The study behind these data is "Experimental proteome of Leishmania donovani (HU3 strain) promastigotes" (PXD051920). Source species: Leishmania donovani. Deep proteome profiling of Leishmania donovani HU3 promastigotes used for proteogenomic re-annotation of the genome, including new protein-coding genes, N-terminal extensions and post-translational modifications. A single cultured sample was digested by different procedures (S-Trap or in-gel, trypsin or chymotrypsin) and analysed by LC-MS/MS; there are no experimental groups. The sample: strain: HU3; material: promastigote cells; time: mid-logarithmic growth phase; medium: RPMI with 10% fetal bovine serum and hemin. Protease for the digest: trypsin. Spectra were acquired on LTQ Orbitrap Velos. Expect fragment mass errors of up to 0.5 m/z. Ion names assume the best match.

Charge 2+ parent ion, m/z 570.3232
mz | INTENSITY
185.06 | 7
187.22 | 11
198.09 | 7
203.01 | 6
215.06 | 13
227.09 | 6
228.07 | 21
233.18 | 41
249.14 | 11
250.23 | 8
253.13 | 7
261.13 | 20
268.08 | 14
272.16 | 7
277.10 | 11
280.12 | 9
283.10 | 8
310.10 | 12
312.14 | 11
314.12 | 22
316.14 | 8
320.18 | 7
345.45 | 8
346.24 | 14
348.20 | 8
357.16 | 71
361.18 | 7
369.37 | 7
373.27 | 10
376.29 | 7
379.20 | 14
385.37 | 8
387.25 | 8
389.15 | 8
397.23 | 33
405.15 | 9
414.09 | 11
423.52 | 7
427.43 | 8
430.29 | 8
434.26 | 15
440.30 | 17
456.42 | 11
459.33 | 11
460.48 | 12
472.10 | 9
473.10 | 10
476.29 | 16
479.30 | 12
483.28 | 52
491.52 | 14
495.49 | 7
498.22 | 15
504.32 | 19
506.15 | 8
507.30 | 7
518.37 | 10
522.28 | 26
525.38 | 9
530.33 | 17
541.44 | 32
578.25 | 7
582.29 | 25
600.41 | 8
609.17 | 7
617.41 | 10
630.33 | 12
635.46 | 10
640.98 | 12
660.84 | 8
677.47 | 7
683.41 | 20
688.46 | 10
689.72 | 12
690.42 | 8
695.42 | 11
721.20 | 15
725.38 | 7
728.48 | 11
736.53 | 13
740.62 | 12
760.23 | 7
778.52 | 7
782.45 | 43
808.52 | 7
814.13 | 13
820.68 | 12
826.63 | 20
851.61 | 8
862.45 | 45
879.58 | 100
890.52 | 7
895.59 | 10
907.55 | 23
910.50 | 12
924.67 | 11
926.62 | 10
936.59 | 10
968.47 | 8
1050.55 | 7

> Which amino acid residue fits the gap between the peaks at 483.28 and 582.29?
Here the gap is 99.01, a match for valine (V) with its residue mass of 99.07.

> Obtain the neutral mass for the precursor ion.
Neutral mass = 2 × (m/z − 1.00728) = 1138.632 Da.

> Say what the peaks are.
879.58: y8, 483.28: y4, 862.45: y8-NH3, 782.45: y7, 233.18: a2, 582.29: y5, 261.13: b2, 440.30: y8^2+, 346.24: y3, 695.42: y6, 851.61: b8, 348.20: y6^2+, 272.16: y2-NH3

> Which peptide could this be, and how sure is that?
FIPSLVHGNR
How sure: 99%